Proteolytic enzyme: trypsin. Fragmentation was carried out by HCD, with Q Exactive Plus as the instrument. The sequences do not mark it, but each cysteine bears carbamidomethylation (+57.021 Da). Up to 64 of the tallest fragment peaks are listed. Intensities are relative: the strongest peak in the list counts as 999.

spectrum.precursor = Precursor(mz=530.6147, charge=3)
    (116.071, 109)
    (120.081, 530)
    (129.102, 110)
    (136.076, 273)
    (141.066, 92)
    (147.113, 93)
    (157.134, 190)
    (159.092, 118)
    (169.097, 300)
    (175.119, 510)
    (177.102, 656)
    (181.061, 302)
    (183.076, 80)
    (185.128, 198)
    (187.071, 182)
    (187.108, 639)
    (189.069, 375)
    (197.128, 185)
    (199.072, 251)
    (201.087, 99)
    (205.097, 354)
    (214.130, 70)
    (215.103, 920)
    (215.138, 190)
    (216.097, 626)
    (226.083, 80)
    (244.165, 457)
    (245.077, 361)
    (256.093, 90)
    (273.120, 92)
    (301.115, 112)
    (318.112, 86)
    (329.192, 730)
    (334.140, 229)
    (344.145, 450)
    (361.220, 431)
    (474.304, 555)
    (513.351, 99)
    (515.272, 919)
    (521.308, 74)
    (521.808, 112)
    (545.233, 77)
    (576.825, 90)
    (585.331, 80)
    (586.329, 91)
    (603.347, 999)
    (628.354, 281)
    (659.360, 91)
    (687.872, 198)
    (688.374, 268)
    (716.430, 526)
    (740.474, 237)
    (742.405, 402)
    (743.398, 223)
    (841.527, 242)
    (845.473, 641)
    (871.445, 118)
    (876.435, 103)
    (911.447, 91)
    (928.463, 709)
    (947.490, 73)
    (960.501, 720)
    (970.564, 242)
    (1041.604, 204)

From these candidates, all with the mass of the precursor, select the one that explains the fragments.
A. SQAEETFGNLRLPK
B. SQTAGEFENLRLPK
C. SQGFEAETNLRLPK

The answer is C. Per candidate, the matched b and y ions number 6 for A, 6 for B and 12 for C.

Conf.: high, 99%
Peaks accounted for: 147.11 y1 | 244.17 y2 | 513.35 y4 | 740.47 y6 | 841.53 y7 | 970.56 y8 | 1041.60 y9 | 521.31 y9 2+ | 659.36 y11 2+ | 687.87 y12 2+ | 216.10 b2 | 273.12 b3 | 129.10 y1-H2O | 576.83 y10-H2O 2+ | 199.07 b2-NH3 | 256.09 b3-NH3 | 334.14 internal GFE | 120.08 immonium F | 688.37 y12 2+ isotope